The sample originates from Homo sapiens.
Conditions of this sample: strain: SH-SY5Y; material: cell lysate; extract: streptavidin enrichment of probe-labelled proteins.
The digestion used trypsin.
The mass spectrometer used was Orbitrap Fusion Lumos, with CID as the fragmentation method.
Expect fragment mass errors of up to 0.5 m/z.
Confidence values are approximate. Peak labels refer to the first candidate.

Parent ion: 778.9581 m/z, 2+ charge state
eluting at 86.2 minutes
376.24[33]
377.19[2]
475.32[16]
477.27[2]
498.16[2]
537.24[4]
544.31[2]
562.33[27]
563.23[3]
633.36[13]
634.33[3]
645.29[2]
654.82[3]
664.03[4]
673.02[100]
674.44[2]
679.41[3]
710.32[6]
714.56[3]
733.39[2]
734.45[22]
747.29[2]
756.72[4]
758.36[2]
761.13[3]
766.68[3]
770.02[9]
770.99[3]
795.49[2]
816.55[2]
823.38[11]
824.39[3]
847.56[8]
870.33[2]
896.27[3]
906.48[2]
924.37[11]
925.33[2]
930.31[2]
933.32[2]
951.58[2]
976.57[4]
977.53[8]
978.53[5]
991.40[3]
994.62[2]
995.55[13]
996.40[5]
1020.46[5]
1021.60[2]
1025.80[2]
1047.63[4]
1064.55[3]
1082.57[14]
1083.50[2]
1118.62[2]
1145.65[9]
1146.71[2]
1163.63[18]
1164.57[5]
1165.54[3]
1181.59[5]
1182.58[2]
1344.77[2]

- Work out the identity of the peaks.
  376.24 is y1 +K[TMT6plex], 475.32 is y2 +V, 562.33 is y3 +S, 633.36 is y4 +A, 734.45 is y5 +T, 847.56 is y6 +I, 976.57 is y7 +E, 1047.63 is y8 +A, 1118.62 is y9 +A, 1344.77 is y11 +PE, 673.02 is y11 2+, 710.32 is b7, 823.38 is b8 +I, 924.37 is b9 +T, 995.55 is b10 +A, 1082.57 is b11 +S, 1181.59 is b12 +V, 544.31 is y3-H2O, 906.48 is b9-H2O, 977.53 is b10-H2O, 1064.55 is b11-H2O, 1163.63 is b12-H2O, 795.49 is a8, 770.02 is precursor-H2O 2+, 377.19 is y1 iso1, 634.33 is y4 iso1, 824.39 is b8 iso1, 925.33 is b9 iso1, 978.53 is b10-H2O iso1, 996.40 is b10 iso1, 1083.50 is b11 iso1, 1164.57 is b12-H2O iso1, 1182.58 is b12 iso1

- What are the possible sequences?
  LVPEAAEITASVK[TMT6plex]
Confidence: 99%

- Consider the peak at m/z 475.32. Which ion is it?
  m/z 475.32 is identified as y2, representing the last 2 residues (VK), charge 1+.

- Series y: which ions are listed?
  y1, y2, y3, y4, y5, y6, y7, y8, y9 and y11.

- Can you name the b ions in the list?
  b7, b8, b9, b10, b11 and b12.

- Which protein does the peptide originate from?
  Protein RUFY3 (RUFY3, Q7L099), residues 139 to 151.